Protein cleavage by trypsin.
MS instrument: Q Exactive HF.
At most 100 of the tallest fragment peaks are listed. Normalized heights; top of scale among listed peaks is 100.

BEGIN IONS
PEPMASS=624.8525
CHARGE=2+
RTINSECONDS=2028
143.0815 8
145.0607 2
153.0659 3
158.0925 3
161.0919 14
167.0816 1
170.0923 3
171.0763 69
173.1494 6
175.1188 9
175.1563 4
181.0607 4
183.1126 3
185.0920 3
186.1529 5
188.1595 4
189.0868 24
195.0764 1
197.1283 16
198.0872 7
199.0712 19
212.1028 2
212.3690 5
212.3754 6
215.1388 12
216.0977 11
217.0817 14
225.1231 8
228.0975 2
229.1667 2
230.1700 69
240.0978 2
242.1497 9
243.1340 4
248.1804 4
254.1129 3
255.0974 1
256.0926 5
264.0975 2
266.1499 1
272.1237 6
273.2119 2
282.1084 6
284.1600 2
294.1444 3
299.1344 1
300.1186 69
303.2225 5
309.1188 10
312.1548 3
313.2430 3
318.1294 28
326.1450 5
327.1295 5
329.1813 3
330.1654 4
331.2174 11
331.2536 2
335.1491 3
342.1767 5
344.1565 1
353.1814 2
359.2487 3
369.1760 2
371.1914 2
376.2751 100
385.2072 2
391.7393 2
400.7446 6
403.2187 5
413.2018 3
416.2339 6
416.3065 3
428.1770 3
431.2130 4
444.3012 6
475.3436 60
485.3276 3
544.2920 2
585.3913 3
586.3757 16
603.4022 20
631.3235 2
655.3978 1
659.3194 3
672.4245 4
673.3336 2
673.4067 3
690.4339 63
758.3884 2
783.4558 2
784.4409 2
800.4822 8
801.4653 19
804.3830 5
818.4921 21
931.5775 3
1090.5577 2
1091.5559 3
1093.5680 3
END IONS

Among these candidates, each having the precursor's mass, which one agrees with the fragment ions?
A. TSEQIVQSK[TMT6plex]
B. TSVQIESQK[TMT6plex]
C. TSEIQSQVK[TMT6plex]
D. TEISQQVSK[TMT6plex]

Answer: C, TSEIQSQVK[TMT6plex].

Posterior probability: 0.99
Peak annotations: 376.2751 [y1], 475.3436 [y2], 603.4022 [y3], 690.4339 [y4], 818.4921 [y5], 931.5775 [y6], 189.0868 [b2], 318.1294 [b3], 431.2130 [b4], 359.2487 [y1-17], 585.3913 [y3-18], 586.3757 [y3-17], 672.4245 [y4-18], 673.4067 [y4-17], 800.4822 [y5-18], 801.4653 [y5-17], 400.7446 [y5-18^2], 171.0763 [b2-18], 300.1186 [b3-18], 413.2018 [b4-18], 161.0919 [a2], 403.2187 [a4], 198.0872 [int QS-18], 199.0712 [int SE-18], 215.1388 [int EI-28], 216.0977 [int QS], 217.0817 [int SE], 225.1231 [int EI-18], 242.1497 [int IQ], 243.1340 [int EI], 312.1548 [int SEI-18], 326.1450 [int QSQ-18], 329.1813 [int IQS], 330.1654 [int SEI], 344.1565 [int QSQ], 353.1814 [int EIQ-18], 371.1914 [int EIQ], 230.1700 [cleaved tag]